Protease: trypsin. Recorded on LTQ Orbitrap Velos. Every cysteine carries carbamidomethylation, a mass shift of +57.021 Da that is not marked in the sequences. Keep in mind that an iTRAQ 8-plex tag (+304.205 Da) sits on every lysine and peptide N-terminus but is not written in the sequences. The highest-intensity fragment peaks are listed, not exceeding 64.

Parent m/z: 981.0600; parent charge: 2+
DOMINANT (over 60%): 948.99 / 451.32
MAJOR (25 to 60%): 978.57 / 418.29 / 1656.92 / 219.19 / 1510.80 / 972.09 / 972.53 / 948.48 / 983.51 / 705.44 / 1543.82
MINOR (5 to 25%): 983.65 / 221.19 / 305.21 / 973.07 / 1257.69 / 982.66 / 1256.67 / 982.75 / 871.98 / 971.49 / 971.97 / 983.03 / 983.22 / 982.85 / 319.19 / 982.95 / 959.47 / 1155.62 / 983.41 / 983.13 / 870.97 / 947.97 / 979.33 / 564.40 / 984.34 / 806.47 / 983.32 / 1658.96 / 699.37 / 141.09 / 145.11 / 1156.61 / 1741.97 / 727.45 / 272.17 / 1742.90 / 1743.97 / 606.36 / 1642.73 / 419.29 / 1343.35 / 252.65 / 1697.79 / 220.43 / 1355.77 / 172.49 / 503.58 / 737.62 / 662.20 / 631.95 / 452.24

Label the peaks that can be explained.
451.32: y1+ +K
564.40: y2+ +I
727.45: y3+ +Y
1155.62: y7+
1256.67: y8+ +T
1543.82: y11+ +STV
418.29: b1+ +L
705.44: b4+ +STV
1510.80: b11+
972.53: prec-NH3++
305.21: whole tag

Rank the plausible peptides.
LSTVTGDQQYIK [0.99]

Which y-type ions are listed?
y1, y2, y3, y7, y8 and y11.

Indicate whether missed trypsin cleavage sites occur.
None were missed.

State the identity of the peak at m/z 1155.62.
Ion: y7+. m/z: 1155.62. Corresponds to the last 7 residues (GDQQYIK), charge 1+.

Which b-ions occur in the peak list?
b1, b4 and b11.